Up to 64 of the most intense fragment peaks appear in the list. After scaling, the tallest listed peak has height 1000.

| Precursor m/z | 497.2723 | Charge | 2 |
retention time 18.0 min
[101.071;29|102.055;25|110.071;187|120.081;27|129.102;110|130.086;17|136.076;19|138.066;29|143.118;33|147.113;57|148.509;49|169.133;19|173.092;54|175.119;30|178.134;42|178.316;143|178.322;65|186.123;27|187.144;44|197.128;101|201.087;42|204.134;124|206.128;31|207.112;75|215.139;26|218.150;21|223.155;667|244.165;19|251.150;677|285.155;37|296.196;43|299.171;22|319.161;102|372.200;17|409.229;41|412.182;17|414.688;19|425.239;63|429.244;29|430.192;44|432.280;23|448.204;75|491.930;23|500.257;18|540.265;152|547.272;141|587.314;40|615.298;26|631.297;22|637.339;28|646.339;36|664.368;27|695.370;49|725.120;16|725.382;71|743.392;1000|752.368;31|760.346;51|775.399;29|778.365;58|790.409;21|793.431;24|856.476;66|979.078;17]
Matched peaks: 102.055 [immonium E], 110.071 [immonium H], 129.102 [y1-H2O], 130.086 [y1-NH3], 147.113 [y1], 169.133 [int(PV-CO)], 186.123 [y2-H2O], 197.128 [int(PV)], 204.134 [y2], 223.155 [a2], 251.150 [b2], 296.196 [int(PVV)], 319.161 [y3], 372.200 [y7^2], 425.239 [int(PVVE)], 430.192 [y4-H2O], 448.204 [y4], 540.265 [int(PVVED)], 547.272 [y5], 646.339 [y6], 725.382 [y7-H2O], 743.392 [y7], 790.409 [b7], 856.476 [y8]
Proposed peptides:
* HLPVVEDGK: 0.99
Mods: none
Mass error: +1.0 ppm
Share of listed intensity explained: 73%
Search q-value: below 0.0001

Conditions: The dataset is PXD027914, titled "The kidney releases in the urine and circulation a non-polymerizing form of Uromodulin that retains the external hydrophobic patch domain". Protein digestion was performed with trypsin. Fragmentation | HCD.